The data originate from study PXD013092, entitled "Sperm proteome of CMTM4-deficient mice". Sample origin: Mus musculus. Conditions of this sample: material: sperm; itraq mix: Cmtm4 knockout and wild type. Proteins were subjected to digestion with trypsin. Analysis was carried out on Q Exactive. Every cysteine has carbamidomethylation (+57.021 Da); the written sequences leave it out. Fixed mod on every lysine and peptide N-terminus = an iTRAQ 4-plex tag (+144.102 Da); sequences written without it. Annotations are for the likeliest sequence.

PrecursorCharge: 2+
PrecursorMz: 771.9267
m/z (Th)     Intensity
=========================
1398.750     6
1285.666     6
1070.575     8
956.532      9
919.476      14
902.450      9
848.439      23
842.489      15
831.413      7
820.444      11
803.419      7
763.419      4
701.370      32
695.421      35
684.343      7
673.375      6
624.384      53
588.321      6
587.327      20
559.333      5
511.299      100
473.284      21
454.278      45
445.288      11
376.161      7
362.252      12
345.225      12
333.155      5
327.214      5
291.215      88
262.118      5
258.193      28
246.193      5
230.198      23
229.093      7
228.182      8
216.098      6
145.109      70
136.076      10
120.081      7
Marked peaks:
* 291.22 = y1 +K
* 454.28 = y2 +Y
* 511.30 = y3 +G
* 624.38 = y4 +L
* 695.42 = y5 +A
* 842.49 = y6 +F
* 956.53 = y7 +N
* 1070.58 = y8 +N
* 1285.67 = y10 +SQ
* 258.19 = b1 +L
* 345.23 = b2 +S
* 473.28 = b3 +Q
* 587.33 = b4 +N
* 701.37 = b5 +N
* 848.44 = b6 +F
* 919.48 = b7 +A
* 327.21 = b2-H2O
* 684.34 = b5-NH3
* 831.41 = b6-NH3
* 902.45 = b7-NH3
* 230.20 = a1
* 445.29 = a3
* 559.33 = a4
* 673.38 = a5
* 820.44 = a6
* 763.42 = precursor-NH3 2+
* 216.10 = int(SQ)
* 229.09 = int(NN)
* 262.12 = int(NF)
* 333.16 = int(NFA)
* 376.16 = int(NNF)
* 120.08 = F immonium
* 136.08 = Y immonium
* 145.11 = whole tag
What it could be:
  LSQNNFALGYK, probability 99%
PTMs: only the fixed ones
Calculated mass: 1541.8446 Da
Mass error: -3.7 ppm
Intensity explained: 94%
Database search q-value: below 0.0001
From protein: Non-selective voltage-gated ion channel VDAC3 (Vdac3, Q60931)
Species: Mus musculus